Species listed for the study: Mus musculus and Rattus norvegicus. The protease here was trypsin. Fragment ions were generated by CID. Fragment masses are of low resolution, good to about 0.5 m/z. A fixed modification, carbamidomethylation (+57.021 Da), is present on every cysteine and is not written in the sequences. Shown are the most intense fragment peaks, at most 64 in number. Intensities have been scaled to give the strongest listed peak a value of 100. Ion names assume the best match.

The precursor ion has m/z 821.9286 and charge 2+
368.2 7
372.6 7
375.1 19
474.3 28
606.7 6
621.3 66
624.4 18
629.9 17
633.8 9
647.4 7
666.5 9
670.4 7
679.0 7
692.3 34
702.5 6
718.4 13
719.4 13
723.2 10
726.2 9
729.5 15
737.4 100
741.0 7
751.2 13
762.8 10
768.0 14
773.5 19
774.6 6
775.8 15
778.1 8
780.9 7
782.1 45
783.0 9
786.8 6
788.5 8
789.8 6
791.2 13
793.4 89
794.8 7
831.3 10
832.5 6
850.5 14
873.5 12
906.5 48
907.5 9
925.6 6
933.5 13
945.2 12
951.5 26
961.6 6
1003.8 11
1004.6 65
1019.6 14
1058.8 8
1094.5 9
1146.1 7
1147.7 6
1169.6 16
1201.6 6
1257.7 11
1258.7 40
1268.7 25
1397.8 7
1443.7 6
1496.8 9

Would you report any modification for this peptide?
Yes, it bears cyclisation to pyroglutamate on the N-terminus.

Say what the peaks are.
737.4 (b6); 793.4 (y7); 621.3 (y5); 1004.6 (b9-H2O); 906.5 (y8); 1258.7 (y11-NH3); 692.3 (y6); 474.3 (y4); 951.5 (b8); 1268.7 (b11); 375.1 (y3); 624.4 (b5); 1169.6 (b10); 1019.6 (y9); 850.5 (b7); 933.5 (b8-H2O); 719.4 (b6-H2O); 1257.7 (y11-H2O); 907.5 (y8 13C); 368.2 (b3); 1397.8 (b12); 1147.7 (y10); 702.5 (y12^2+)

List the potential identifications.
  [-17.0265]-QQQQQLLTAFVEAR, 0.99

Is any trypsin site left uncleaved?
No missed sites.

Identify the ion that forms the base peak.
The ion observed at m/z 737.4 is b6. It represents the first 6 residues (QQQQQL), charge 1+.

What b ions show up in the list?
b3, b5, b6, b7, b8, b10, b11 and b12.